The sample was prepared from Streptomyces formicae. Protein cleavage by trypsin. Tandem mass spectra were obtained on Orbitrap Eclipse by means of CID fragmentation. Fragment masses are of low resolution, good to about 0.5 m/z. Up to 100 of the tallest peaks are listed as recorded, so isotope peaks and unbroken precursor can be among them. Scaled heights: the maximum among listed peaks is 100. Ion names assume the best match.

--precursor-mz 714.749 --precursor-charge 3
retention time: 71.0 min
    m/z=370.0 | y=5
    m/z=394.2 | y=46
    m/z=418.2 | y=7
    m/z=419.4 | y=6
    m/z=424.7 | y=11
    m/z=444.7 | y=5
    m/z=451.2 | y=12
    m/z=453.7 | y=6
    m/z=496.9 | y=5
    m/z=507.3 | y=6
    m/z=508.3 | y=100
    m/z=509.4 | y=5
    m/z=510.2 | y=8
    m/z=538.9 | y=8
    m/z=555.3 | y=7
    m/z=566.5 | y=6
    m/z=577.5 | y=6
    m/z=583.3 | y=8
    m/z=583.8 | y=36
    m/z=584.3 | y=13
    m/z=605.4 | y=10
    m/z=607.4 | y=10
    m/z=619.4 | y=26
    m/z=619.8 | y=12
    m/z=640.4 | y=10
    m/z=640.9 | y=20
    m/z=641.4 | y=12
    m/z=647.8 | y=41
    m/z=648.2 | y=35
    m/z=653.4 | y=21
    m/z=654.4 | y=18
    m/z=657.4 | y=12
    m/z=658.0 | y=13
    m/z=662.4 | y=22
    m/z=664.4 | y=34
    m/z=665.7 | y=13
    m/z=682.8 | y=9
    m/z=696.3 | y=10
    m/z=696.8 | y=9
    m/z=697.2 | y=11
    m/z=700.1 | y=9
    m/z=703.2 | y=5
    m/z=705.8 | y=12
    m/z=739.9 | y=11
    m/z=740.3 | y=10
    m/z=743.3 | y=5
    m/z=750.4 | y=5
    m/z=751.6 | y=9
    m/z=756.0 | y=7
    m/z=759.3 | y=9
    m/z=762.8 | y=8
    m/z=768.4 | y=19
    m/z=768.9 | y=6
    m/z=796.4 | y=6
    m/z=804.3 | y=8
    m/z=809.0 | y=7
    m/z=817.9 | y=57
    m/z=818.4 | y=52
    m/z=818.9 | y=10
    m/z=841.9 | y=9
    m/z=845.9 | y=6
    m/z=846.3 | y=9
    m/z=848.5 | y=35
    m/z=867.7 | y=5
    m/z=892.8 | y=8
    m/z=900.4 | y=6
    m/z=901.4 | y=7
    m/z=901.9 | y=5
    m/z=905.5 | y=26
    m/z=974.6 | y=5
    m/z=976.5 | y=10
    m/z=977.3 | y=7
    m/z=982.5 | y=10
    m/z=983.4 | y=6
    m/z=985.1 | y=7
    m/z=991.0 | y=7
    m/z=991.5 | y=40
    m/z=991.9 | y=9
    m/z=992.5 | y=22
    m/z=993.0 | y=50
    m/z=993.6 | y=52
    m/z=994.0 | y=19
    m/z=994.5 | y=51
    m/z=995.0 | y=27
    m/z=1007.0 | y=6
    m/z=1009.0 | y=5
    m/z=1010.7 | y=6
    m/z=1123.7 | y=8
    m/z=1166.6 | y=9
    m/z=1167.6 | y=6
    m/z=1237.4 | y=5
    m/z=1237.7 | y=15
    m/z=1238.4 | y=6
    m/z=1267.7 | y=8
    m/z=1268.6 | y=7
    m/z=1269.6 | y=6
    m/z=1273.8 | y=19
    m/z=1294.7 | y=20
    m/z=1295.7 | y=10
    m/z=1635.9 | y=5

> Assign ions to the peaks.
451.2  y1+ +K(tmtpro)
508.3  y2+ +G
607.4  y3+ +V
664.4  y4+ +G
848.5  y6+ +PS
424.7  y6++
905.5  y7+ +G
976.5  y8+ +A
1123.7  y9+ +F
841.9  y15++
759.3  b5+
510.2  b7++ +FI
1166.6  b8+ +F
583.8  b8++
1237.7  b9+ +A
619.8  b9++
1294.7  b10+ +G
647.8  b10++
696.3  b11++ +P
739.9  b12++ +S
768.4  b13++ +G
817.9  b14++ +V
846.3  b15++ +G
809.0  b14-H2O++
509.4  y2+ 13C
1167.6  b8+ 13C
1295.7  b10+ 13C

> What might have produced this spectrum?
(tmtpro)-RPGGSFIFAGPSGVGK(tmtpro)
Probability: 0.99
Competing matches: none found

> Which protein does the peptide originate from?
ATP-dependent Clp protease ATP-binding subunit (J4032_02715, A0ABY3WDC2), residues 541 to 556 (not unique: other genes encoding it, 1).

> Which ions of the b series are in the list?
b5, b7, b8, b9, b10, b11, b12, b13, b14 and b15.

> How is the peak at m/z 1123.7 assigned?
m/z 1123.7 = y9+; the last 9 residues (FAGPSGVGK), charge 1+.